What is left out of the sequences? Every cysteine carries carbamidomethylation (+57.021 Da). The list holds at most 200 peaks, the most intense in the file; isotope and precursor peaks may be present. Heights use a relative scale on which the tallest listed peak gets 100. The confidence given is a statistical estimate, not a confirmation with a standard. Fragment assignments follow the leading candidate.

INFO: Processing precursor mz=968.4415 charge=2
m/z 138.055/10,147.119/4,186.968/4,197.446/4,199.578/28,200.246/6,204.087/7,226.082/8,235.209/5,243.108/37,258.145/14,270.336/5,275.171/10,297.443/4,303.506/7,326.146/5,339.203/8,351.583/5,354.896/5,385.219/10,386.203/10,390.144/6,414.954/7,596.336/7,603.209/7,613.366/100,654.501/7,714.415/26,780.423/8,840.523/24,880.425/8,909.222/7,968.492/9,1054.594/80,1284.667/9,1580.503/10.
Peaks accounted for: y2 +QK = 275.171, y5 +PLQ = 613.366, y6 +T = 714.415, y9 +PDK = 1054.594, y11 +TE = 1284.667, b2 +NQ = 243.108, b3 +M[Oxidation] = 390.144, y2-NH3 = 258.145, y3-H2O = 385.219, y3-NH3 = 386.203, y5-NH3 = 596.336, b2-NH3 = 226.082, b3-CH4SO = 326.146, PLQ internal = 339.203
Putative peptide: NQM[Oxidation]M[Oxidation]DTEPDKTPLQQK
Conf.: 0.90
Lower-ranked matches: none found
Modified residues: oxidation on M3 and oxidation on M4 | Molecular formula: C78H130N22O31S2 | Calculated mass: 1934.8714 Da | Precursor mass error: -1.5 ppm | Matched intensity: 65%

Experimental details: Derived from Schistosoma mansoni. Enzyme used for proteolysis: trypsin.